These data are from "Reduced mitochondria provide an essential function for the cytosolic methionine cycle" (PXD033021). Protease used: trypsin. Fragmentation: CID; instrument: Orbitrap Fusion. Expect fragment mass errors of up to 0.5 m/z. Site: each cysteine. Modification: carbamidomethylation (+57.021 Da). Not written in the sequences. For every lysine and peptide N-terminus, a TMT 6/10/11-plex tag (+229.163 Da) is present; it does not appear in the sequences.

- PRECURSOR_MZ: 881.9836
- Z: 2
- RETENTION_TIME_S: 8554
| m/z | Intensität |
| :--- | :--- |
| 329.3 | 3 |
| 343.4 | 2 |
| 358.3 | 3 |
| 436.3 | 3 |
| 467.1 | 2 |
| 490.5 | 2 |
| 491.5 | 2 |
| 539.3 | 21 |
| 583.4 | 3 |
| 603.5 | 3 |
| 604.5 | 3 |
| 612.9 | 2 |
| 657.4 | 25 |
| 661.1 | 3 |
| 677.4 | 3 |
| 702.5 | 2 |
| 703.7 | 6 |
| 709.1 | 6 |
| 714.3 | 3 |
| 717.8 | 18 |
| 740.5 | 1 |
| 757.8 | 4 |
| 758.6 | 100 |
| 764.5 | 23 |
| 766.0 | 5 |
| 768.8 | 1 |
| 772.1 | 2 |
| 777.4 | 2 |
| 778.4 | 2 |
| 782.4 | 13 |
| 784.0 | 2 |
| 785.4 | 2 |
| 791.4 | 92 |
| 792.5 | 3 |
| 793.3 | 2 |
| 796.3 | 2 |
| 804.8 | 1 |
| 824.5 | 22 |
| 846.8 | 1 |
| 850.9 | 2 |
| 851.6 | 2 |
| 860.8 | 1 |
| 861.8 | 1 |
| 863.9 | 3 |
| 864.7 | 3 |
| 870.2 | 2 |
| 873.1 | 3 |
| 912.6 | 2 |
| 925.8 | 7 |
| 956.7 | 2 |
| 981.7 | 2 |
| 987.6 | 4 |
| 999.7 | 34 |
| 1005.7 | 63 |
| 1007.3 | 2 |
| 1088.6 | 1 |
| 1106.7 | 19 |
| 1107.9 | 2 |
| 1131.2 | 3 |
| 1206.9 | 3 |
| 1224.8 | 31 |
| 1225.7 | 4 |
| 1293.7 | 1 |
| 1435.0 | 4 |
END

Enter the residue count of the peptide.
A total of 14 residues.

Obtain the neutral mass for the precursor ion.
1761.953 Da; that is (m/z − 1.00728) times 2.

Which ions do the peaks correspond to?
329.3	y2
343.4	b1
539.3	y4
657.4	b4
758.6	b5
764.5	y6
851.6	y7
873.1	parent-H2O^2
912.6	b7
981.7	b8-H2O
987.6	y9-H2O
999.7	b8
1005.7	y9
1106.7	y10
1224.8	b10
1225.7	b10 isotope
1435.0	b12

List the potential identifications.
{"LQSVTPGSPQPLFY": "99%"}